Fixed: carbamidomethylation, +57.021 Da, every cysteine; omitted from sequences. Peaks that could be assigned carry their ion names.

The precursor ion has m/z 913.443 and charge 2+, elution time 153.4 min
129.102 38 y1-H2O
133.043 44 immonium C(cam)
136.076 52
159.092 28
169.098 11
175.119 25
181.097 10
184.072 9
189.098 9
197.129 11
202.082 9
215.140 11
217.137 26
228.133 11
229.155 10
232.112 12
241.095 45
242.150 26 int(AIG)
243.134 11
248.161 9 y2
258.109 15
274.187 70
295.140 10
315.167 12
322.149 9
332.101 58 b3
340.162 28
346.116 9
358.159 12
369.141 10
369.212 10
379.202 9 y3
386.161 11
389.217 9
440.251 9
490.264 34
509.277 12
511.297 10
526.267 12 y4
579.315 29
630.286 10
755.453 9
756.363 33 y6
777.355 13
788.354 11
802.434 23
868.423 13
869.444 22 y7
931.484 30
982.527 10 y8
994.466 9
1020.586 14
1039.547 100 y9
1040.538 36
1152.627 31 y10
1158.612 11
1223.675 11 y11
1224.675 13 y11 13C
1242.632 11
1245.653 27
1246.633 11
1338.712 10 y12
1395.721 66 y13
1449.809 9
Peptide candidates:
- GNCVGDAIGLLTEFMTK - 0.99
Molecular formula: C78H128N20O26S2 | Calculated mass: 1824.8750 Da | Share of listed intensity explained: 37% | Cleavages seen: 12 of 16 | Source protein: UBP-type domain-containing protein (NEMVEDRAFT_v1g239997, A7RQL5) | Location: 159-175 | Measured neutral mass: 1824.871 Da | Termini: one end was not made by the enzyme | Order not shown by the fragments: G1-C3, T12-E13, T16-K17

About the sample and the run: The sample was obtained from Nematostella vectensis. Protease used: trypsin. Run on Q Exactive, fragmented with HCD.